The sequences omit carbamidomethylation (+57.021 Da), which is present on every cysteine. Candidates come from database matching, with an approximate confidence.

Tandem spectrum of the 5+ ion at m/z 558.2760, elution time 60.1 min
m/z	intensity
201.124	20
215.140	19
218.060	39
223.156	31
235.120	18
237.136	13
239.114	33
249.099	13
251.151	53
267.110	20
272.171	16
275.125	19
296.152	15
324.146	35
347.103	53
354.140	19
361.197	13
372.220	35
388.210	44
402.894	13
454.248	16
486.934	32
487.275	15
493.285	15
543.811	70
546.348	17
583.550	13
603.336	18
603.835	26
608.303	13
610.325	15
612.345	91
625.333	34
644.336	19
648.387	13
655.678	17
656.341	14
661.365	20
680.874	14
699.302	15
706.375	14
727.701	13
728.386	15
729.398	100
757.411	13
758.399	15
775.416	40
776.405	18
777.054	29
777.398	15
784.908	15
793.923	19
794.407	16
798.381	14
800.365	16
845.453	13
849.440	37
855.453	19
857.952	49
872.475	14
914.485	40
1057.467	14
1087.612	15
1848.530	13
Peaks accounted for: {"y2": 272.171, "int. CGE": 347.103, "int. SEH": 354.140, "y6²⁺": 372.220, "y11³⁺": 454.248, "y8²⁺": 493.285, "y9²⁺": 543.811, "y10-H2O²⁺": 603.336, "y10-NH3²⁺": 603.835, "y10²⁺": 612.345, "y16³⁺": 655.678, "y11²⁺": 680.874, "y18³⁺": 727.701, "y12²⁺": 729.398, "y13-H2O²⁺": 784.908, "y13²⁺": 793.923, "y14-NH3²⁺": 849.440, "y7-NH3": 855.453, "y14²⁺": 857.952, "y7": 872.475, "y15²⁺": 914.485}
Assignment: ICGEFSEHLQEPHHTLEAMLRPR
Conf.: 99%
Chemical formula: C120H187N37O36S2 | Precursor mass error: +2.0 ppm | Explained intensity: 44% | Protein's organism: Homo sapiens | Measured neutral mass: 2786.344 Da

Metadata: The sample analysed here came from Homo sapiens. Experimental condition: material: cultured colon cancer cells; method: Q Exactive LC-MS/MS. Fragmented by HCD.